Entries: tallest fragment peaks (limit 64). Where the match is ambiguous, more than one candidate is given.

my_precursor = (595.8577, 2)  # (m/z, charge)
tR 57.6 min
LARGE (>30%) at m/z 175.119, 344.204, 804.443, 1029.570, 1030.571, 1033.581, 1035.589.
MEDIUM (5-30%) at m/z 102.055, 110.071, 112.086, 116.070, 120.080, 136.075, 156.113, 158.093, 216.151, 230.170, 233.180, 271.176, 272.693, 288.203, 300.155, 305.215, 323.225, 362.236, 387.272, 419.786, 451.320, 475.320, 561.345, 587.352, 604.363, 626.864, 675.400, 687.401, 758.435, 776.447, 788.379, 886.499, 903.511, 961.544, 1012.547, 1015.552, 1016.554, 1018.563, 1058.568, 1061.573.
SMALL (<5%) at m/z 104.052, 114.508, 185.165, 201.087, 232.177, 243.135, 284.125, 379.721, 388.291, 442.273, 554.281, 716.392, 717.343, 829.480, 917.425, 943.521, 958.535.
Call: (tmtpro)-GLEAEVLR, probability 99%
PTMs: a TMTpro tag on the N-terminus
Formula: C46[13C]7H92N12[15N]2O16
Monoisotopic mass: 1189.6991 Da
Explained intensity: 35%
Cleavages seen: 7 of 7
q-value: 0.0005
Source protein: Myosin-14 (MYH14, Q7Z406)
Position in protein: 1701-1708
Taxon: Homo sapiens
Measured neutral mass: 1189.701 Da
Residues whose order the peaks leave open: none
Matched peaks:
- 102.055: imm. E
- 112.086: imm. R-NH3
- 158.093: y1-NH3
- 175.119: y1
- 271.176: y2-NH3
- 288.203: y2
- 300.155: internal-AEV
- 305.215: tag ion
- 362.236: b1
- 387.272: y3
- 475.320: b2
- 587.352: y5
- 604.363: b3
- 675.400: b4
- 716.392: y6
- 776.447: a5
- 804.443: b5
- 829.480: y7
- 903.511: b6

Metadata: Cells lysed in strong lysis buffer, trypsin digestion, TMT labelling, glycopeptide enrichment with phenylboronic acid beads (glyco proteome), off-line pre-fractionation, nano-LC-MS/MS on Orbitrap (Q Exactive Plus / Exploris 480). The peptides come from proteins digested with trypsin. Fragmentation used: HCD.